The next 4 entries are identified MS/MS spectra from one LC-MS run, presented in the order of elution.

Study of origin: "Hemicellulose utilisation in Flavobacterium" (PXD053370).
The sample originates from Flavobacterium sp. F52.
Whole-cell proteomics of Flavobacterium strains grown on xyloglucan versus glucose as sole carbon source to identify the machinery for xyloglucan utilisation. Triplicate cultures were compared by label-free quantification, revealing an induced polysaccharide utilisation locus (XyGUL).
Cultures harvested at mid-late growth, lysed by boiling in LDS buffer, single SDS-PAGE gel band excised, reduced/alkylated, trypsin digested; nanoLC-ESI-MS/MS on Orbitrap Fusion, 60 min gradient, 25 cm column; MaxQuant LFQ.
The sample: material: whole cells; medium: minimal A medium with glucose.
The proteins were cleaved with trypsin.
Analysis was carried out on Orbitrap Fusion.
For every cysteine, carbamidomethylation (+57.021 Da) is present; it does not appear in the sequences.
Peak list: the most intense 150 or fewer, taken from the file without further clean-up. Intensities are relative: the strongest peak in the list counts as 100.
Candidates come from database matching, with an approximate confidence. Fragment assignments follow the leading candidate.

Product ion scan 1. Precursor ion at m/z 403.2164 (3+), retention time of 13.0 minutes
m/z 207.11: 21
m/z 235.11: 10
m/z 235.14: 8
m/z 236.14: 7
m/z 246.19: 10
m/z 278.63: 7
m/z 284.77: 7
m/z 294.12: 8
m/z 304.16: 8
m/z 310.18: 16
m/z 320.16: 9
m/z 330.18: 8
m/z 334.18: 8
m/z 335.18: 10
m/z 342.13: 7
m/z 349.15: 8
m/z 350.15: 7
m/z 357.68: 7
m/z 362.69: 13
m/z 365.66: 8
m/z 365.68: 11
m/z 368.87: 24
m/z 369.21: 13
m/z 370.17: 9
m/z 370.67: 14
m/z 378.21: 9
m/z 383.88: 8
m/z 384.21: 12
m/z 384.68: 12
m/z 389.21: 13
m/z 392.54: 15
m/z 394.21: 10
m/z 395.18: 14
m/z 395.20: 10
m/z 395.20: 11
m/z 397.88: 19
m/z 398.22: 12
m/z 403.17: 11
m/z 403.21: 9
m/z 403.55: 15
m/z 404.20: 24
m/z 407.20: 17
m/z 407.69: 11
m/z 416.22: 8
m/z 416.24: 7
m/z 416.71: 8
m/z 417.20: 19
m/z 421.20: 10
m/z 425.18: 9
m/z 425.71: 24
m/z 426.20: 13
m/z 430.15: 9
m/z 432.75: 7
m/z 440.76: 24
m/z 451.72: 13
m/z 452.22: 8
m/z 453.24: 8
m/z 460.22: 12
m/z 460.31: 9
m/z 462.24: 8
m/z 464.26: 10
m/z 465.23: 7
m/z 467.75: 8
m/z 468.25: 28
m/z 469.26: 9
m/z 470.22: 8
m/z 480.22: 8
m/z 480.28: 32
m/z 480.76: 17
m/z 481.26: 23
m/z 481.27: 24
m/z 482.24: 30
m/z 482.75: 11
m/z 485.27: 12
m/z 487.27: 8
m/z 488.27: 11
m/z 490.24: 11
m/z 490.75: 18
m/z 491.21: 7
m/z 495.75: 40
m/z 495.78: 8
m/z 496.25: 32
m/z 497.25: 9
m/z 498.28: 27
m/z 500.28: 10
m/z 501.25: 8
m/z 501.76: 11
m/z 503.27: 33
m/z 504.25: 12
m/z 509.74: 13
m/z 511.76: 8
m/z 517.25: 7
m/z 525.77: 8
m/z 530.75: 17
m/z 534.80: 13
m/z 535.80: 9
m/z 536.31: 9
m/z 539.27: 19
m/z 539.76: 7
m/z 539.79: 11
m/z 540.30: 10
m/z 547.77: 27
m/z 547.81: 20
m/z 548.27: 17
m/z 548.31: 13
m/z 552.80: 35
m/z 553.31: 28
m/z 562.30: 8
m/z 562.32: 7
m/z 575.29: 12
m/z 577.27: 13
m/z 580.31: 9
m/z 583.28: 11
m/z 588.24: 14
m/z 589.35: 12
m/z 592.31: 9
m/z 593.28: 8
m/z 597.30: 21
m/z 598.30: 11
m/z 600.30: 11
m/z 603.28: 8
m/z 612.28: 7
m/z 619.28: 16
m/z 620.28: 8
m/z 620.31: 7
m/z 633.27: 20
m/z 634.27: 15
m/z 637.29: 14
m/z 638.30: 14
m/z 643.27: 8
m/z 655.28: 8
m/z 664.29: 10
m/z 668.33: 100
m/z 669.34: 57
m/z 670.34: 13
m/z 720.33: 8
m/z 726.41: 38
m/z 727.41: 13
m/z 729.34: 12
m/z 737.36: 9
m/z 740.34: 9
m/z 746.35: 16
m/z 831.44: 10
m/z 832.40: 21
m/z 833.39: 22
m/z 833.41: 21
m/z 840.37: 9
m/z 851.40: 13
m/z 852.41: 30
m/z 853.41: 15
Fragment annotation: 310.18 = y2, 480.28 = y4, 852.41 = y7, 490.75 = y8²⁺, 547.77 = y9²⁺, 600.30 = b5, 482.24 = y8-NH3²⁺, 539.27 = y9-NH3²⁺, 453.24 = b4-H2O, 583.28 = b5-NH3, 384.68 = b7-NH3²⁺, 403.21 = precursor³⁺, 482.75 = y8-NH3²⁺ M+1, 853.41 = y7 M+1
Putative peptide: LNKDEQGIYK [fairly confident]
Elemental formula: C53H86N14O18 | Calculated mass: 1206.6245 Da | Bond coverage: 6 of 9 | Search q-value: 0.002

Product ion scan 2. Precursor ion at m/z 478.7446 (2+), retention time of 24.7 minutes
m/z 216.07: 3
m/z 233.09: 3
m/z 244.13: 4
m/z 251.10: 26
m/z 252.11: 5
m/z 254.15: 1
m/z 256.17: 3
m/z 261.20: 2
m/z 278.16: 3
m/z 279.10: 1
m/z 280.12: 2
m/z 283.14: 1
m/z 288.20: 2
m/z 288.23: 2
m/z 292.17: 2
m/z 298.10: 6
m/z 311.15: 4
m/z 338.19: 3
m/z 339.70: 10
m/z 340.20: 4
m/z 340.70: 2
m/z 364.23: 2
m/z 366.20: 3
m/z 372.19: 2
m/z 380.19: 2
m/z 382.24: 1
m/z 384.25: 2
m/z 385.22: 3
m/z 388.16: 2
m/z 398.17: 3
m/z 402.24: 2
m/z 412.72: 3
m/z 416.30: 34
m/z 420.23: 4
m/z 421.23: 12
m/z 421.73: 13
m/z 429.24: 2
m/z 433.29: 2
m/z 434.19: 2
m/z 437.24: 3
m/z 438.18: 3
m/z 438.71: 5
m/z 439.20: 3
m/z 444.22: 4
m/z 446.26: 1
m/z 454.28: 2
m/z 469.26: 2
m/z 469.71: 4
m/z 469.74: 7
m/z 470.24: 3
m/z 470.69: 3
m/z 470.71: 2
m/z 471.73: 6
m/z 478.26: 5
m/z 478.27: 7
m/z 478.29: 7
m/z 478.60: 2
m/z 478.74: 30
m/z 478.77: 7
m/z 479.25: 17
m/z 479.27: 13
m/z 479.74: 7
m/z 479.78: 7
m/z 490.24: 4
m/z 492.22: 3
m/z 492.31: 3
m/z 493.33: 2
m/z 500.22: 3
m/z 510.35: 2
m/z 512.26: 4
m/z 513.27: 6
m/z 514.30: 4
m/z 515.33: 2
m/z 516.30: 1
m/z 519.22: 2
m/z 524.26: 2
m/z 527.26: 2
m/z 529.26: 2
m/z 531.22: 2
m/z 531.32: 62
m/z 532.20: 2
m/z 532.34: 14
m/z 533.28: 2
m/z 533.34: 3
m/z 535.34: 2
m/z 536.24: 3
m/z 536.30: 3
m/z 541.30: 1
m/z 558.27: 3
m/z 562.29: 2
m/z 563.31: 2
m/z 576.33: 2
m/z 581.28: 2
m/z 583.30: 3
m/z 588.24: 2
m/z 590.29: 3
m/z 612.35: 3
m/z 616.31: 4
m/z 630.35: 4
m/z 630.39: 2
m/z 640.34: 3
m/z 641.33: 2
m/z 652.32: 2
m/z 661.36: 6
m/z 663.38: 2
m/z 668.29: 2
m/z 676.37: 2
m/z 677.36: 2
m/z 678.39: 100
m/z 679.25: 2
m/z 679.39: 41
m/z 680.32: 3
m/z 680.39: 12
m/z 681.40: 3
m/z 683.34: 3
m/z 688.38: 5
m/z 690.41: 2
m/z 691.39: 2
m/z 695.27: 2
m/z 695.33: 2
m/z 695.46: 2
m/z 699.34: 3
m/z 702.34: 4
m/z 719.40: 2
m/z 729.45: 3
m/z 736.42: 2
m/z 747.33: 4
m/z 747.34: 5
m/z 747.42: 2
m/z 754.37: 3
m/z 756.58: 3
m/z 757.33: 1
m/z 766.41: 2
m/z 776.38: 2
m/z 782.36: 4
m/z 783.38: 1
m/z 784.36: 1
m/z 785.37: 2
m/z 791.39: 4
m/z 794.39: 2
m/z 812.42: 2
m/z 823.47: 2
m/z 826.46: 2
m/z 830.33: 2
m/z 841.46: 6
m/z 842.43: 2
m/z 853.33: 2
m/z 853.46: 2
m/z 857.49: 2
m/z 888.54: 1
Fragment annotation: 288.20 = y2, 416.30 = y3, 531.32 = y4, 678.39 = y5, 339.70 = y5²⁺, 841.46 = y6, 421.23 = y6²⁺, 279.10 = b2, 782.36 = b6, 514.30 = y4-NH3, 661.36 = y5-NH3, 412.72 = y6-NH3²⁺, 251.10 = a2, 398.17 = a3, 754.37 = a6, 469.74 = precursor-H2O²⁺, 478.74 = precursor²⁺, 252.11 = a2 M+1, 340.20 = y5²⁺ M+1, 421.73 = y6²⁺ M+1, 470.24 = precursor-H2O²⁺ M+1, 479.25 = precursor²⁺ M+1, 679.39 = y5 M+1, 680.39 = y5 M+2, 681.40 = y5 M+3
Putative peptide: DYFDKLR [confident]
Elemental formula: C44H65N11O13 | Calculated mass: 955.4763 Da | Bond coverage: 6 of 6 | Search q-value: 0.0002

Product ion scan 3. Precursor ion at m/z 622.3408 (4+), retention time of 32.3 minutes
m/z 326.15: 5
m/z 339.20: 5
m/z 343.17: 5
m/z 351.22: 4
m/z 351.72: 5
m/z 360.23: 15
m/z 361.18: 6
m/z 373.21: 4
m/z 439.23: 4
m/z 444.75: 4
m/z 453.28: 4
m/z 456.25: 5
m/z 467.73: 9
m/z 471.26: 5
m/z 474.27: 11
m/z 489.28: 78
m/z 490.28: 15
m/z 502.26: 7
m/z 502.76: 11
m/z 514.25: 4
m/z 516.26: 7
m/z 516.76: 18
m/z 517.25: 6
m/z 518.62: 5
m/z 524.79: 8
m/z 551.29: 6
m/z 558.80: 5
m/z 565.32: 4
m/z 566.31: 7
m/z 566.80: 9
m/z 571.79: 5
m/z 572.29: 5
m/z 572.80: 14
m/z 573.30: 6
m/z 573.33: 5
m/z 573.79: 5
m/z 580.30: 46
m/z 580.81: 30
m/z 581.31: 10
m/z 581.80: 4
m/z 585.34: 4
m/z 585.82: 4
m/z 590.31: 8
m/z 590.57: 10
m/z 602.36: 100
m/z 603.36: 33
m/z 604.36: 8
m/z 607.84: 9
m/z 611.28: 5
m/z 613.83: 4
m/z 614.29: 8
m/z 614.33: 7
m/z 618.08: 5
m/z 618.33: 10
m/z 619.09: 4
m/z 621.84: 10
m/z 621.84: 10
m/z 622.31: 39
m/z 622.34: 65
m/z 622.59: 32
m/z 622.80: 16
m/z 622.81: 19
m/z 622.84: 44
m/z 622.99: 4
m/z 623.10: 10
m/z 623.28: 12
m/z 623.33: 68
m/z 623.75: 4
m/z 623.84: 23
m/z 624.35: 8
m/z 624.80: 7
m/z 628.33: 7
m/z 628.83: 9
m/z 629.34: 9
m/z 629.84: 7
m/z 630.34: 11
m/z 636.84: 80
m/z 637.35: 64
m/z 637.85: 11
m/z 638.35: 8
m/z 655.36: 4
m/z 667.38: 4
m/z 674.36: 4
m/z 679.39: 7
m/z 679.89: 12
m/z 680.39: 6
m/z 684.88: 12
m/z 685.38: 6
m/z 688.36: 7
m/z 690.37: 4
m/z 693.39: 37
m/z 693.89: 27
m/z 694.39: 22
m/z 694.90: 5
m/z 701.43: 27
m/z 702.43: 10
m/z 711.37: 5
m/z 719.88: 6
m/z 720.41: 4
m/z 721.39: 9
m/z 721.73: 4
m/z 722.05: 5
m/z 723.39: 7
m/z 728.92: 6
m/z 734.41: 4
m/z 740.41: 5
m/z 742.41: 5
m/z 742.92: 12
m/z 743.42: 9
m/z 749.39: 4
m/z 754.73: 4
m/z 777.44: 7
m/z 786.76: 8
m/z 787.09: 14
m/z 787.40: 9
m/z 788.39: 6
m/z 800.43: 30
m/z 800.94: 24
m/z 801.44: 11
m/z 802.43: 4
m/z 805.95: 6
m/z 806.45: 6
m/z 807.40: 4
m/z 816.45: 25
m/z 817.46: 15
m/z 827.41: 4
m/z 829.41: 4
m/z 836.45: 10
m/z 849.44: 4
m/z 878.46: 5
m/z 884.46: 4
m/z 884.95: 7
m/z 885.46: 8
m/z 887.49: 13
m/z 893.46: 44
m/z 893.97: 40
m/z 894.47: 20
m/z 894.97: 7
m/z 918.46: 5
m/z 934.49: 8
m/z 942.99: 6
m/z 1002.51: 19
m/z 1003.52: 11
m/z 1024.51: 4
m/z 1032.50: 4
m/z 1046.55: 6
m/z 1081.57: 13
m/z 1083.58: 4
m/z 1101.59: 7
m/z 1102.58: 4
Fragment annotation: 360.23 = y3, 489.28 = y4, 602.36 = y5, 701.43 = y6, 351.22 = y6²⁺, 816.45 = y7, 887.49 = y8, 1002.51 = y9, 1101.59 = y10, 551.29 = y10²⁺, 607.84 = y11²⁺, 1081.57 = y20²⁺, 721.39 = y20³⁺, 786.76 = y22³⁺, 590.31 = y22⁴⁺, 740.41 = b7, 934.49 = b9, 580.30 = b11²⁺, 636.84 = b12²⁺, 693.39 = b13²⁺, 742.92 = b14²⁺, 800.43 = b15²⁺, 893.46 = b17²⁺, 942.99 = b18²⁺, 471.26 = y4-H2O, 585.34 = y5-NH3, 1083.58 = y10-H2O, 655.36 = y12-H2O²⁺, 723.39 = b7-NH3, 571.79 = b11-NH3²⁺, 628.33 = b12-NH3²⁺, 684.88 = b13-NH3²⁺, 734.41 = b14-NH3²⁺, 884.46 = b17-H2O²⁺, 884.95 = b17-NH3²⁺, 618.08 = precursor-NH3⁴⁺, 622.34 = precursor⁴⁺, 339.20 = internal PQI, 343.17 = internal EGR, 456.25 = internal LEGR, 490.28 = y4 M+1, 580.81 = b11²⁺ M+1, 581.31 = b11²⁺ M+2, 590.57 = y22⁴⁺ M+1, 603.36 = y5 M+1, 604.36 = y5 M+2, 618.33 = precursor-NH3⁴⁺ M+1, 622.59 = precursor⁴⁺ M+1, 622.84 = precursor⁴⁺ M+2, 623.10 = precursor⁴⁺ M+3, 628.83 = b12-NH3²⁺ M+1, 629.34 = b12-NH3²⁺ M+2, 629.84 = b12-NH3²⁺ M+3, 637.35 = b12²⁺ M+1, 637.85 = b12²⁺ M+2, 638.35 = b12²⁺ M+3, 685.38 = b13-NH3²⁺ M+1, 693.89 = b13²⁺ M+1, 694.39 = b13²⁺ M+2, 702.43 = y6 M+1, 721.73 = y20³⁺ M+1, 743.42 = b14²⁺ M+1, 787.09 = y22³⁺ M+1, 800.94 = b15²⁺ M+1, 801.44 = b15²⁺ M+2, 817.46 = y7 M+1, 885.46 = b17-NH3²⁺ M+1, 893.97 = b17²⁺ M+1, 894.47 = b17²⁺ M+2, 894.97 = b17²⁺ M+3, 1003.52 = y9 M+1
Putative peptide: KPVAAICHGPQILVDADVLEGRK [confident]
Elemental formula: C109H184N32O32S | Calculated mass: 2485.3475 Da | Bond coverage: 14 of 22 | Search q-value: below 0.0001

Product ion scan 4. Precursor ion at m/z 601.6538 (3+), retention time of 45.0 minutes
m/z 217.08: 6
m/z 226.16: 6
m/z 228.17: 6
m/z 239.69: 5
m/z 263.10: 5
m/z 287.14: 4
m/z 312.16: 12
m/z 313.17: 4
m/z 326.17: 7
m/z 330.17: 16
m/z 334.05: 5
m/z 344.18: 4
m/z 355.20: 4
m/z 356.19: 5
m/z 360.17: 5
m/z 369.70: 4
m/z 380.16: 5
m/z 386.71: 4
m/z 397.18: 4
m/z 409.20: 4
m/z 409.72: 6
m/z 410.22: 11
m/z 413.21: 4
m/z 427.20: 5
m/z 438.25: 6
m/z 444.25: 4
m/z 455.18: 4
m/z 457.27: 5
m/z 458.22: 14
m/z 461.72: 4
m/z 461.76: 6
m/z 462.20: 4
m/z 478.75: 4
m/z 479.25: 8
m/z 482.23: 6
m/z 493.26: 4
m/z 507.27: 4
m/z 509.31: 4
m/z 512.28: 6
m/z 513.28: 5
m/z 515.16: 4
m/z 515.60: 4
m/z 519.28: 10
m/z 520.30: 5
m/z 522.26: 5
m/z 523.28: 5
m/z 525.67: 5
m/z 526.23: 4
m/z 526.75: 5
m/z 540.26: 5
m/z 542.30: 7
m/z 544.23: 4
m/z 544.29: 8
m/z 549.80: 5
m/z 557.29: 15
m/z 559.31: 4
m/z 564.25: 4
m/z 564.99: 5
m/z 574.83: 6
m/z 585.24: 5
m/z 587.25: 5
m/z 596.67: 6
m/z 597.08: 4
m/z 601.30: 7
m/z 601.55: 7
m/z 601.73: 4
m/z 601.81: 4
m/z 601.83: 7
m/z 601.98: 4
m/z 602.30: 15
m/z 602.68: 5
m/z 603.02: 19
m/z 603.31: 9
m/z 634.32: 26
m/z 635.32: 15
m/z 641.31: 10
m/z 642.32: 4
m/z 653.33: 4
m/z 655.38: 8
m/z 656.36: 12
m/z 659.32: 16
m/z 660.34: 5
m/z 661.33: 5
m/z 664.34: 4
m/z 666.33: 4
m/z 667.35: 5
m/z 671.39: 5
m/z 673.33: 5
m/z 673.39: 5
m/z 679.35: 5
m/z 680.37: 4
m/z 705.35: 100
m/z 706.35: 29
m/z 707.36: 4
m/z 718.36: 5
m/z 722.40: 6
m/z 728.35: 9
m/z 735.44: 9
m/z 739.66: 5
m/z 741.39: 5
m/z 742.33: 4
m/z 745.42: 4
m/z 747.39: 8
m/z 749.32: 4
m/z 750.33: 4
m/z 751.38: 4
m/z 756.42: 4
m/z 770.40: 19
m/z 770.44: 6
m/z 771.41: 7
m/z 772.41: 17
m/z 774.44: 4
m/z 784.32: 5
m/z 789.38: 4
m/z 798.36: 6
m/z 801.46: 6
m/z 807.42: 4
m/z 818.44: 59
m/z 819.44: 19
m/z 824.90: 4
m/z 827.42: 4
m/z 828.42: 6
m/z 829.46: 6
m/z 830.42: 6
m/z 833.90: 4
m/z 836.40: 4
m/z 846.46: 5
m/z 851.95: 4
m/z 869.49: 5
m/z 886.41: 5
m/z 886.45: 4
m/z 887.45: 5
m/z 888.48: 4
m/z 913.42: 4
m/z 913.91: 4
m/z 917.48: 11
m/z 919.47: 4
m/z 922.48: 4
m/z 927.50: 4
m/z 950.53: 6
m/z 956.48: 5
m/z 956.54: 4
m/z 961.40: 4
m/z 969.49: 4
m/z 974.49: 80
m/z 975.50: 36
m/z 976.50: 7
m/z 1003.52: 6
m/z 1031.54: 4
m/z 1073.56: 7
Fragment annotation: 634.32 = y5, 705.35 = y6, 818.44 = y7, 409.72 = y7²⁺, 217.08 = b2, 330.17 = b3, 659.32 = b6, 772.41 = b7, 886.45 = b8, 355.20 = y3-NH3, 344.18 = y6-H2O²⁺, 507.27 = y9-H2O²⁺, 679.35 = y12-NH3²⁺, 312.16 = b3-H2O, 641.31 = b6-H2O, 458.22 = internal TELN, 462.20 = internal ADFQ, 635.32 = y5 M+1, 642.32 = b6-H2O M+1, 706.35 = y6 M+1, 819.44 = y7 M+1, 887.45 = b8 M+1
Putative peptide: DTLVTELNVLADFQPK [confident]
Elemental formula: C81H131N19O27 | Calculated mass: 1801.9462 Da | Bond coverage: 8 of 15 | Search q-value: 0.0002